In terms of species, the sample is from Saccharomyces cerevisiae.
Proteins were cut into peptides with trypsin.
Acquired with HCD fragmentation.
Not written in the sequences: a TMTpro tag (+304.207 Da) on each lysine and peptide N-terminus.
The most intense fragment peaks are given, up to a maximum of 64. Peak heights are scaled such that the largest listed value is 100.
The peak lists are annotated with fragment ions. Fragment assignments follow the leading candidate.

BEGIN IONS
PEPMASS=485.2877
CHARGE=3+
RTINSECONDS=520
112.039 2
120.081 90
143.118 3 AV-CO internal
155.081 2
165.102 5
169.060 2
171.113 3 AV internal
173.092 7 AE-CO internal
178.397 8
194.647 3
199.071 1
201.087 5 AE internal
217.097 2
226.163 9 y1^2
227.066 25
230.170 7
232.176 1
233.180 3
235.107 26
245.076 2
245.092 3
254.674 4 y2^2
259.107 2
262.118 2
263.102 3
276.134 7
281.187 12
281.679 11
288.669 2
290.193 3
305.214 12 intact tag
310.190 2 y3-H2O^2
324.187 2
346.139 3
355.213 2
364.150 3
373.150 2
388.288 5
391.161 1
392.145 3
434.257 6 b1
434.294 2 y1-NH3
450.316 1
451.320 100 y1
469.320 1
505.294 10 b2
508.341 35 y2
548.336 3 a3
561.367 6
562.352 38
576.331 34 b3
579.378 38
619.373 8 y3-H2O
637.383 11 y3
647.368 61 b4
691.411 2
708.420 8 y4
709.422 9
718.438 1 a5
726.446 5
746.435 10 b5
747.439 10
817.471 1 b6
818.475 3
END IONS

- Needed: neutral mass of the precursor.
  1452.841 Da [(m/z − 1.00728) × 3].

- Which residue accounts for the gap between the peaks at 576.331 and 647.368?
  Taking the difference yields 71.037, in agreement with alanine (A), residue mass 71.037.

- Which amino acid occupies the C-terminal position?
  That is lysine (K).

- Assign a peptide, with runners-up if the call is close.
  EAAAVAEGK, 0.99